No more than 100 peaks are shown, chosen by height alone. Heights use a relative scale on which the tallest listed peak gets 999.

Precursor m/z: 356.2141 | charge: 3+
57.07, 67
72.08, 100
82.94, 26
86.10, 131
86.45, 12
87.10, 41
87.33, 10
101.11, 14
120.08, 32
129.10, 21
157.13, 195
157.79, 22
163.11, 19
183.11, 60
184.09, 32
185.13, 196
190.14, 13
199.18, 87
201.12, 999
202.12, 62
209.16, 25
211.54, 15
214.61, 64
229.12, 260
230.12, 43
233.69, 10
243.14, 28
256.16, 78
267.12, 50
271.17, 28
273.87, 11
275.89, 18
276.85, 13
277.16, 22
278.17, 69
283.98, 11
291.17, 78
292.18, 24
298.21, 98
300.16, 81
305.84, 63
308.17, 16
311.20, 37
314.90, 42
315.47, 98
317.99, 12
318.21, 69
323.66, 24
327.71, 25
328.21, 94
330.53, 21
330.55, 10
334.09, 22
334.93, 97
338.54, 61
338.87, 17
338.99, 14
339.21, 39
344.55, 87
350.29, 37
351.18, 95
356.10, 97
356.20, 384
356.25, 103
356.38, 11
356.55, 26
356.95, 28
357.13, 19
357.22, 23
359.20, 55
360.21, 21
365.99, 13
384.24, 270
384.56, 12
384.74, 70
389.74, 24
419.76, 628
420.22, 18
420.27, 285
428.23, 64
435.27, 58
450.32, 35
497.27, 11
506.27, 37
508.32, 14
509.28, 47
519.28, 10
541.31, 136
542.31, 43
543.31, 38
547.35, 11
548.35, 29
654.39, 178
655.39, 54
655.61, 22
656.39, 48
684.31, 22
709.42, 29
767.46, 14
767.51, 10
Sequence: DLAILIHGSK (low); or DLALIIHGSK (low)
Mass alone cannot separate the I and L versions.
Fragment annotation, assuming the first: 291.17 = y3, 428.23 = y4, 214.61 = y4^2+, 541.31 = y5, 654.39 = y6, 384.24 = y7^2+, 419.76 = y8^2+, 229.12 = b2, 300.16 = b3, 129.10 = y1-H2O, 508.32 = b5-H2O, 201.12 = a2, 157.13 = int. LA-CO, 185.13 = int. LA, 86.10 = L/I immonium, 101.11 = K immonium, 655.39 = y6 M+1

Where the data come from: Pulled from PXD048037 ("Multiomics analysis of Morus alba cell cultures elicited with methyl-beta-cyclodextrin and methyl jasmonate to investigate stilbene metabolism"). Sample: Morus alba. Lyophilized cells washed, phenol protein extraction, methanol/ammonium acetate precipitation, trypsin digestion, C18 cleanup; Agilent 1290 UHPLC with AdvanceBio Peptide mapping column, 3-40% ACN gradient, 6550 iFunnel Q-TOF, Auto MS/MS top 20, label-free. Conditions of this sample: material: suspension culture cells; extract: total protein, phenol extraction, tryptic digest; time: 72 h. Enzymatic digestion was performed using trypsin. Recorded with CID fragmentation (instrument: 6550 iFunnel Q-TOF LC/MS).